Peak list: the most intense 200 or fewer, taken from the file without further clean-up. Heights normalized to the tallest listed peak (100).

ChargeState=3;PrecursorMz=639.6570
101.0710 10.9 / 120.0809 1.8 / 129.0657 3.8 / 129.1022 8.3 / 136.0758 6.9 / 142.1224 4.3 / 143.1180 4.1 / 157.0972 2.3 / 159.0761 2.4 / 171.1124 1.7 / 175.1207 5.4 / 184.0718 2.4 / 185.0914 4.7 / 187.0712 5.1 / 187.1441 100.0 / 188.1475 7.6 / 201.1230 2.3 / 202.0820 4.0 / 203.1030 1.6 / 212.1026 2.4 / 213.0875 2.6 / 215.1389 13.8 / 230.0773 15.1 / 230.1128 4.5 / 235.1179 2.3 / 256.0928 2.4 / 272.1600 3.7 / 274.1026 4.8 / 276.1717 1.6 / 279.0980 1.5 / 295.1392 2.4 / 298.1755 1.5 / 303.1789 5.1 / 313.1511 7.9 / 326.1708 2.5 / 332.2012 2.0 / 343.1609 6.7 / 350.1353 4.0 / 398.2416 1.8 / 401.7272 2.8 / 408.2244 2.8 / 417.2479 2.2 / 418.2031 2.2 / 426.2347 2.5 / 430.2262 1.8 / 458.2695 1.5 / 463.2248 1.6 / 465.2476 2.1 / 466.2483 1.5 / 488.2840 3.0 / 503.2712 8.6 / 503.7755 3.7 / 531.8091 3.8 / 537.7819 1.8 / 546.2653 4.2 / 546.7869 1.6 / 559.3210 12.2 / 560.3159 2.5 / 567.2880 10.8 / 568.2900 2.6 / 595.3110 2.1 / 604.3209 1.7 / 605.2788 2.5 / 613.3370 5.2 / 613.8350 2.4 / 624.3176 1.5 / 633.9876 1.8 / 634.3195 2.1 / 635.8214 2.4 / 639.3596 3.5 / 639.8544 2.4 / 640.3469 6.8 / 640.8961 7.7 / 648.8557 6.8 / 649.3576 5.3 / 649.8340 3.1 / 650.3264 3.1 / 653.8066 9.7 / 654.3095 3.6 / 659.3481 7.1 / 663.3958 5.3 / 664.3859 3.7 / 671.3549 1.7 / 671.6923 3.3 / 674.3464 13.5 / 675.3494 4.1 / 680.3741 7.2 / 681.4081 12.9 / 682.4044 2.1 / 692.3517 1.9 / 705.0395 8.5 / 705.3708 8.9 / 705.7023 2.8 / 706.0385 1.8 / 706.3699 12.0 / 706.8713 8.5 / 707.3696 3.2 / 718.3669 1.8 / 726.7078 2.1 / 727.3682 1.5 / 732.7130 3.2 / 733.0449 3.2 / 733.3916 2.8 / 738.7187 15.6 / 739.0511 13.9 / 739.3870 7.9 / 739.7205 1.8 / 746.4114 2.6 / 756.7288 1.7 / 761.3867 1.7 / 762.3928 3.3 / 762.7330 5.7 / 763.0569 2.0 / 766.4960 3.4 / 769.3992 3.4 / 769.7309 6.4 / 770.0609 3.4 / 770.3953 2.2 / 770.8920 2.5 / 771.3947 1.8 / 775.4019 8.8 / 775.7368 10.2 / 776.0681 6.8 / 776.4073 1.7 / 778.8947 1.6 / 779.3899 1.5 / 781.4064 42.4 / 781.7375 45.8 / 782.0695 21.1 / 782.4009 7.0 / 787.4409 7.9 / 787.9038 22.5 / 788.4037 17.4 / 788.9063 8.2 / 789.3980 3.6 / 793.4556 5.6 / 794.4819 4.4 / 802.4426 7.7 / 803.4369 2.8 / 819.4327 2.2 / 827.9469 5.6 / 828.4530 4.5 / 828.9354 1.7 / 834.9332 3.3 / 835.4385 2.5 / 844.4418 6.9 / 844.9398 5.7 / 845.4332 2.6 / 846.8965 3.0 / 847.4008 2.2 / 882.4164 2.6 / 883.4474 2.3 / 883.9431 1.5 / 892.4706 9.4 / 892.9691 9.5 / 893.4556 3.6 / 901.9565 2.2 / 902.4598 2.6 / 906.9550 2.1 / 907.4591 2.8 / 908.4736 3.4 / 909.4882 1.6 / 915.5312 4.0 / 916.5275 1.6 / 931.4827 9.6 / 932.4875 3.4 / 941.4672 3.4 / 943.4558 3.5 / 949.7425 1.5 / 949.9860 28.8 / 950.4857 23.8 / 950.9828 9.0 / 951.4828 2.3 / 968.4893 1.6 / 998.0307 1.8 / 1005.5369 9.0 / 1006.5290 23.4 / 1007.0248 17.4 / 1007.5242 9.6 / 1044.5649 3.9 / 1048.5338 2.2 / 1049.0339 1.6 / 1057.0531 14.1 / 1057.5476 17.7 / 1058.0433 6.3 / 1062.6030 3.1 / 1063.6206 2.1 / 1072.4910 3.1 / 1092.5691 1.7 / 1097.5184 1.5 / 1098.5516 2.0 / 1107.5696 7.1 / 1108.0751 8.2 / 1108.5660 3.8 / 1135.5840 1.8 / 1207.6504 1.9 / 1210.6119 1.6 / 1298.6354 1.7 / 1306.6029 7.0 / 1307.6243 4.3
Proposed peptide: NDIYDAYFKKLQDAGR
Confidence: high
Mass error: +3.3 ppm
Bonds covered: 14 of 15
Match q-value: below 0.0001
Source protein: Glutamate--tRNA ligase (gltX, B2UN91)
Position in protein: 88-103
Taxon: Akkermansia muciniphila
Neutral mass: 1915.949 Da
Assignments: 175.1207 y1, 303.1789 y3, 418.2031 y4, 546.2653 y5, 659.3481 y6, 787.4409 y7, 915.5312 y8, 458.2695 y8^2, 1062.6030 y9, 531.8091 y9^2, 613.3370 y10^2, 648.8557 y11^2, 706.3699 y12^2, 787.9038 y13^2, 844.4418 y14^2, 901.9565 y15^2, 230.0773 b2, 343.1609 b3, 1207.6504 y10-18, 778.8947 y13-18^2, 202.0820 a2, 101.0710 immonium Q, 120.0809 immonium F, 136.0758 immonium Y, 613.8350 y10^2 iso1, 649.3576 y11^2 iso1, 706.8713 y12^2 iso1, 707.3696 y12^2 iso2, 779.3899 y13-18^2 iso1, 788.4037 y13^2 iso1, 788.9063 y13^2 iso2, 844.9398 y14^2 iso1, 902.4598 y15^2 iso1, 916.5275 y8 iso1
Probably mixed in: TIGATTLDEYRKYIEKDAALER (4+), giving 215.1389 b2, 272.1600 b3, 417.2479 y3, 488.2840 y4, 559.3210 y5, 674.3464 y6, 802.4426 y7, 931.4827 y8, 1044.5649 y9

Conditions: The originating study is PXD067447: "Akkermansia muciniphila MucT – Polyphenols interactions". Sample origin: Akkermansia muciniphila ATCC BAA-835. Sample details: strain: MucT (ATCC BAA-835); material: cells; medium: basal medium; treatment: vehicle control; time: 12 h. Digested with trypsin. Spectra were recorded on Orbitrap Exploris 480 using HCD fragmentation.